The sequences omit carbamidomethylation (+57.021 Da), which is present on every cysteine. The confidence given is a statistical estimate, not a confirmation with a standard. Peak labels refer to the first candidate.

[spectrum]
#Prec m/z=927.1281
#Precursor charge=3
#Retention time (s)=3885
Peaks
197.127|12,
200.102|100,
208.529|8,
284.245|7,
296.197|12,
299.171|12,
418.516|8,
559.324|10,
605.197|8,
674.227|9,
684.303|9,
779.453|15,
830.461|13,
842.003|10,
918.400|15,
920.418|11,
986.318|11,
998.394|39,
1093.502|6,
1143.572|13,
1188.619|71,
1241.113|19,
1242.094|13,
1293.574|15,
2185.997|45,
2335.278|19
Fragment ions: 197.127 internal VP, 200.102 b2, 296.197 internal VPV, 299.171 b3, 830.461 y7, 1093.502 y19++, 1143.572 b21-H2O++, 1188.619 y10, 1241.113 y22++, 2185.997 y19
Suggested sequence: AQVPVVPGYHGENQDPNFLLQEAEK (confidence 60%)
Neutral mass: 2778.362 Da

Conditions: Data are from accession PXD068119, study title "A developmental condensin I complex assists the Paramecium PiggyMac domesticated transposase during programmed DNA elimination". Material from Paramecium tetraurelia was analysed. Proteolytic enzyme: trypsin. The data come from timsTOF Pro 2.